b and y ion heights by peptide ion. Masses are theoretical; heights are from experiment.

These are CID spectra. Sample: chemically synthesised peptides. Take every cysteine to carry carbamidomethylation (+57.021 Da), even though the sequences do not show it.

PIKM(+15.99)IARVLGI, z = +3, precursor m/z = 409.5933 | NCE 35
132.102 50 y1
189.123 90 y2
211.144 40 b2
243.641 10 b4(2+)
300.183 40 b5(2+)
302.207 20 y3
335.701 30 b6(2+)
339.239 50 b3
371.253 50 y7(2+)
401.276 80 y4
463.286 110 b8(2+)
486.274 90 b4
508.818 140 y9(2+)
519.828 619 b9(2+)
548.339 999 b10(2+)
557.377 150 y5
565.360 120 y10(2+)
599.359 40 b5
628.414 50 y6
741.498 10 y7

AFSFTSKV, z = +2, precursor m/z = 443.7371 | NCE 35
219.113 220 b2
246.181 20 y2
306.145 60 b3
333.213 40 y3
334.684 20 y6(2+)
385.198 250 b7(2+)
408.219 30 y7(2+)
434.261 999 y4
453.213 20 b4
554.261 30 b5
581.329 80 y5
641.293 40 b6
668.361 559 y6
769.388 290 b7

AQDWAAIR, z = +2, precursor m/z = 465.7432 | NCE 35
175.119 70 y1
200.103 280 b2
288.203 80 y2
315.130 170 b3
359.240 140 y3
430.277 260 y4
501.209 70 b4
572.246 60 b5
616.357 250 y5
643.283 40 b6
731.383 999 y6
756.367 70 b7

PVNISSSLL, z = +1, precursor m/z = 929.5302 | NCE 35
311.171 190 b3
424.255 300 b4
506.282 20 y5
511.287 220 b5
598.320 100 b6
619.366 70 y6
685.352 350 b7
733.409 80 y7
798.436 999 b8

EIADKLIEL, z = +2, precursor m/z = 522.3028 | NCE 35
243.134 999 b2
261.145 541 y2
279.150 14 b5(2+)
314.171 14 b3
335.692 28 b6(2+)
374.229 153 y3
392.234 97 b7(2+)
401.239 180 y7(2+)
429.198 97 b4
456.755 555 b8(2+)
457.781 28 y8(2+)
487.313 97 y4
557.293 28 b5
615.408 125 y5
670.377 125 b6
730.435 125 y6
783.461 347 b7
801.472 472 y7
912.504 250 b8

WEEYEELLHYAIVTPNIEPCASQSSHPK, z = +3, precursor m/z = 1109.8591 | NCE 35
316.129 20 b2
381.224 20 y3
468.257 30 y4
501.227 20 y9(2+)
549.753 310 y10(2+)
555.289 120 y5
614.275 20 y11(2+)
670.817 20 y12(2+)
683.347 50 y6
696.809 30 b10(2+)
727.838 10 y13(2+)
732.328 120 b11(2+)
737.278 20 b5
770.379 160 y7
776.365 699 y14(2+)
788.870 90 b12(2+)
826.888 619 y15(2+)
838.404 50 b13(2+)
841.416 110 y8
866.320 50 b6
888.928 50 b14(2+)
932.965 130 y17(2+)
937.454 10 b15(2+)
968.483 80 y18(2+)
979.404 50 b7
994.475 40 b16(2+)
1001.447 130 y9
1050.015 130 y19(2+)
1051.017 170 b17(2+)
1092.488 170 b8
1098.500 999 y10
1115.539 20 b18(2+)
1175.086 80 y21(2+)
1227.542 320 y11
1229.547 160 b9
1231.628 40 y22(2+)
1279.599 40 b21(2+)
1323.115 30 b22(2+)
1340.626 60 y12
1360.671 60 y24(2+)
1387.144 10 b23(2+)
1392.611 130 b10
1430.660 30 b24(2+)
1442.203 70 y25(2+)
1454.669 60 y13
1463.648 280 b11
1506.724 40 y26(2+)
1542.706 350 b26(2+)
1551.722 480 y14
1571.245 30 y27(2+)
1576.732 270 b12
1591.232 30 b27(2+)
1652.770 210 y15
1675.800 539 b13
1751.838 30 y16
1776.848 250 b14
1864.922 40 y17

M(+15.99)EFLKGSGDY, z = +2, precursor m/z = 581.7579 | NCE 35
182.081 298 y1
277.085 403 b2
297.108 88 y2
354.130 70 y3
424.154 806 b3
433.707 35 b8(2+)
441.162 35 y4
443.719 35 y8(2+)
491.221 999 b9(2+)
498.183 193 y5
508.240 53 y9(2+)
537.238 315 b4
626.278 631 y6
665.333 70 b5
722.354 53 b6
739.362 859 y7
809.386 193 b7
866.408 123 b8
886.430 999 y8
981.435 614 b9
1015.473 70 y9

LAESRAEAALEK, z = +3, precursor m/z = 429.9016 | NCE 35
185.128 80 b2
444.251 10 y8(2+)
487.767 90 y9(2+)
531.314 10 y5
552.288 999 y10(2+)
587.807 390 y11(2+)

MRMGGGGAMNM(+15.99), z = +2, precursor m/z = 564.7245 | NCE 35
166.053 116 y1
280.096 232 y2
288.149 93 b2
411.137 163 y3
419.189 46 b3
476.211 93 b4
482.174 627 y4
499.204 256 y10(2+)
533.232 999 b5
539.195 46 y5
590.254 46 b6
596.217 23 y6
647.275 70 b7
653.238 70 y7
710.260 46 y8
718.312 279 b8
841.300 116 y9
849.353 465 b9
963.396 534 b10

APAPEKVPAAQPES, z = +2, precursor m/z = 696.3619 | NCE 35
240.134 27 b3
332.145 419 y3
460.204 67 y4
531.241 54 y5
576.798 135 y11(2+)
579.319 40 b12(2+)
594.325 54 b6
612.317 67 y12(2+)
643.841 243 b13(2+)
660.843 54 y13(2+)
790.446 13 b8
798.399 27 y8
861.483 40 b9
926.494 13 y9
932.520 162 b10
1060.579 999 b11
1152.589 95 y11
1223.627 27 y12

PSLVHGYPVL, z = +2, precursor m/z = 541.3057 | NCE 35
231.170 20 y2
298.176 20 b3
328.223 390 y3
377.698 30 b7(2+)
397.245 60 b4
426.224 480 b8(2+)
475.758 999 b9(2+)
491.286 40 y4
492.779 10 y9(2+)
534.303 130 b5
591.325 40 b6
685.367 100 y6
754.388 659 b7
784.435 20 y7
851.441 20 b8
897.519 20 y8
950.509 150 b9
984.551 10 y9

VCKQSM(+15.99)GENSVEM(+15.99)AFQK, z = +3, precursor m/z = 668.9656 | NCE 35
258.634 30 b4(2+)
260.106 80 b2
275.171 50 y2
375.667 20 b6(2+)
385.181 30 y6(2+)
388.201 40 b3
404.178 10 b7(2+)
422.240 130 y3
434.715 50 y7(2+)
468.699 130 b8(2+)
478.231 30 y8(2+)
493.277 130 y4
516.260 50 b4
525.721 290 b9(2+)
535.253 100 y9(2+)
569.237 290 b10(2+)
599.774 20 y10(2+)
603.292 50 b5
618.771 290 b11(2+)
628.285 90 y11(2+)
640.312 240 y5
683.292 40 b12(2+)
701.802 30 y12(2+)
745.319 80 y13(2+)
750.327 100 b6
756.810 40 b13(2+)
769.355 999 y6
792.329 160 b14(2+)
807.349 30 b7
809.348 90 y14(2+)
865.863 120 b15(2+)
868.423 330 y7
873.395 460 y15(2+)
929.892 360 b16(2+)
936.391 120 b8
953.411 160 y16(2+)
955.455 200 y8
1050.434 50 b9
1069.498 130 y9
1137.466 40 b10
1236.535 20 b11
1255.562 20 y11